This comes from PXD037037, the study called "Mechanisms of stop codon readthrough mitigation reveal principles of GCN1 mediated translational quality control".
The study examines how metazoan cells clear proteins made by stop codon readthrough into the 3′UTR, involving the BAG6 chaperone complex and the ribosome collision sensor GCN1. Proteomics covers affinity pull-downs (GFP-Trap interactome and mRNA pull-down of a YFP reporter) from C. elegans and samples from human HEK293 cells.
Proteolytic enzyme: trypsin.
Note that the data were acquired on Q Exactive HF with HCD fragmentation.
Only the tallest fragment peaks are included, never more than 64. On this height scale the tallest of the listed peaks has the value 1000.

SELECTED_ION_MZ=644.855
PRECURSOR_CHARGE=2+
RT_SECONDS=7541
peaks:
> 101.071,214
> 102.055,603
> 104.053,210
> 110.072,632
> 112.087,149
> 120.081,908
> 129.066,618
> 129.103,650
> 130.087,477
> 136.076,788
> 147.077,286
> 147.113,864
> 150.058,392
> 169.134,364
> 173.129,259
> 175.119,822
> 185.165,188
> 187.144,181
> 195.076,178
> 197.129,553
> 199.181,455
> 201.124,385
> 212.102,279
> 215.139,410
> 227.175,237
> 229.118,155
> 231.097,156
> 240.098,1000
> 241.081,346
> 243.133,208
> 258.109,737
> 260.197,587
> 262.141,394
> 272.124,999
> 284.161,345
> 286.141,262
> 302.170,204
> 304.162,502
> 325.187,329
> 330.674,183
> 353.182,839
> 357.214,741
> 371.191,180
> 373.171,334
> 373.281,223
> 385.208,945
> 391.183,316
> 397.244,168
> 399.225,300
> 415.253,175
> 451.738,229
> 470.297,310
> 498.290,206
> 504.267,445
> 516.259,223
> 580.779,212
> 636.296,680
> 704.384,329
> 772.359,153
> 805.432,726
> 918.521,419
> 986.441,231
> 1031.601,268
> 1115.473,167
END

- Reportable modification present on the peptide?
  The answer is no.

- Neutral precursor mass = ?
  A neutral mass of 1287.695 Da follows from (m/z − 1.00728) × 2.

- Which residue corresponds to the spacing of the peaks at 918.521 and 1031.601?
  The step is 113.080; leucine or isoleucine (L/I) has residue mass 113.084 and matches it.

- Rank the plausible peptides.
  EQLLTSIIEDK (firm)

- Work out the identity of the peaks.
  101.071 -> imm. Q, 102.055 -> a1, 129.103 -> y1-18, 130.087 -> y1-17, 147.113 -> y1, 240.098 -> b2-18, 241.081 -> b2-17, 258.109 -> b2, 262.141 -> y2, 284.161 -> int LTS-18, 302.170 -> int LTS, 353.182 -> b3-18, 371.191 -> b3, 373.171 -> y3-18, 391.183 -> y3, 415.253 -> int LLTS, 504.267 -> y4, 704.384 -> y6, 805.432 -> y7, 918.521 -> y8, 1031.601 -> y9

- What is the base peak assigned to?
  It is b2-18 at m/z 240.098: the first 2 residues (EQ), charge 1+ after loss of water.